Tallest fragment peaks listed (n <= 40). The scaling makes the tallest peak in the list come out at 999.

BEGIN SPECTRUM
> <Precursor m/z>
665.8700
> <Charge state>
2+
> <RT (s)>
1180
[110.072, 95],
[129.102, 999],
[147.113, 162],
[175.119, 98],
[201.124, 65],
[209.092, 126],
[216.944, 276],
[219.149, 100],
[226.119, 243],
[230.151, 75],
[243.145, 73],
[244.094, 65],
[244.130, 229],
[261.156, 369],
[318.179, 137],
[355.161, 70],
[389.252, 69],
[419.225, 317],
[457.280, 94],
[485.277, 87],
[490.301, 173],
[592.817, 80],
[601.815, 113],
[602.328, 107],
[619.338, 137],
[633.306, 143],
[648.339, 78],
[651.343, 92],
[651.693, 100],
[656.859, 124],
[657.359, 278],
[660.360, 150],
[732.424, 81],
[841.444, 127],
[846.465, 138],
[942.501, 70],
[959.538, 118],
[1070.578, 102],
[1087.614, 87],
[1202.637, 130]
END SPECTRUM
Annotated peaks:
y1 +K: 147.113
y2 +N: 261.156
y3 +K: 389.252
y4 +T: 490.301
y5 +E: 619.338
y6 +I: 732.424
y7 +N: 846.465
y8 +I: 959.538
y9 +Q: 1087.614
y10 +D: 1202.637
y10^2: 601.815
b2 +KD: 244.130
b4 +QI: 485.277
b7 +NIE: 841.444
b8 +T: 942.501
b9 +K: 1070.578
b10^2 +N: 592.817
y1-H2O: 129.102
y2-H2O: 243.145
b2-H2O: 226.119
b3-NH3: 355.161
a4: 457.280
precursor-H2O^2: 656.859
precursor-NH3^2: 657.359
int(TK): 230.151
int(DQ): 244.094
Proposed sequence: KDQINIETKNK
Probability: 99%
Chemical formula: C56H99N17O20
Monoisotopic mass: 1329.7252 Da
Matched intensity: 69%
Bond coverage: 10 of 10
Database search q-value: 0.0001
Protein: Regulator of nonsense transcripts 2 (Upf2, A2AT37)
Taxon: Mus musculus

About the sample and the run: Sample: Mus musculus. Experimental condition: strain: NRAS-mutated mouse melanoma cells; material: cultured melanoma cells; medium: HAM F-12 with 10% fetal bovine serum; extract: anti-ARAF immunoprecipitation, on-bead tryptic digest. Peptides were produced with trypsin as the protease. The instrument was Q Exactive HF-X, and the fragmentation method was HCD.